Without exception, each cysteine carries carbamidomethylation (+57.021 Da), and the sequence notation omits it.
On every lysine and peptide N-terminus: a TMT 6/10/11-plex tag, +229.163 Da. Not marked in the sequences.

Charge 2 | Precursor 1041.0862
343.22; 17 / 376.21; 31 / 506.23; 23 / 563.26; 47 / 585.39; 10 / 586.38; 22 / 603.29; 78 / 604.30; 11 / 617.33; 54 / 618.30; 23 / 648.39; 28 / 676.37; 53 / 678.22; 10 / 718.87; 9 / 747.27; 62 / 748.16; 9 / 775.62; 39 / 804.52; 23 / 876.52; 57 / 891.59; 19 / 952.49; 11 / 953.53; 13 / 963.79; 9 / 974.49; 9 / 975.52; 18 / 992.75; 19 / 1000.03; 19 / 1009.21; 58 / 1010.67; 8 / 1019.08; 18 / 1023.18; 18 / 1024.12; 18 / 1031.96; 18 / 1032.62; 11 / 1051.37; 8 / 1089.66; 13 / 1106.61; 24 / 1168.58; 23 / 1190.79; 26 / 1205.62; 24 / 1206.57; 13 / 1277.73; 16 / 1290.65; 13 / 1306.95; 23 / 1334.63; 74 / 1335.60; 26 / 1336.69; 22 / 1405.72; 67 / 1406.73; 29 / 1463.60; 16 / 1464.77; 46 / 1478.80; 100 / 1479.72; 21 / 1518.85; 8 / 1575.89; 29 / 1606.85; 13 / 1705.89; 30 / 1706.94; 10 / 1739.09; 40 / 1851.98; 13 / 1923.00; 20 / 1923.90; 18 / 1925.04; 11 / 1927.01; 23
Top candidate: LYGIAGSTNVTGDQVK, 99%
Mods: only the fixed ones
Calculated monoisotopic mass: 2080.1570 Da
Intensity explained: 71%
Cleavages seen: 14 of 15
Protein's organism: Homo sapiens
Observed mass: 2080.158 Da
Order not shown by the fragments: G12-D13
Ions assigned:
1478.80 → b13
603.29 → y3
1334.63 → y11
1405.72 → y12
747.27 → b5
876.52 → y6
676.37 → b4
563.26 → b3
1739.09 → y15
775.62 → y5
376.21 → y1
1705.89 → b15
1575.89 → y14
1406.73 → y12 isotope
648.39 → a4
1335.60 → y11 isotope
1190.79 → y9
1106.61 → b9
1205.62 → b10
804.52 → b6
1306.95 → b11
506.23 → b2
586.38 → y3-NH3
1479.72 → b13 isotope
992.75 → b8
891.59 → b7
1031.96 → p-H2O++
975.52 → y7
343.22 → b1
1277.73 → y10
1206.57 → b10 isotope
1089.66 → y8
1606.85 → b14
604.30 → y3 isotope
1706.94 → b15 isotope
585.39 → y3-H2O
748.16 → b5 isotope
974.49 → b8-H2O
1518.85 → y13

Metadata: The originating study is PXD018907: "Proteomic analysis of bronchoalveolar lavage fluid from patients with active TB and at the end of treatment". Organism: Homo sapiens. The enzyme used for digestion was trypsin. Setup: Orbitrap Fusion Lumos, CID. Fragment m/z values are accurate only to about 0.5.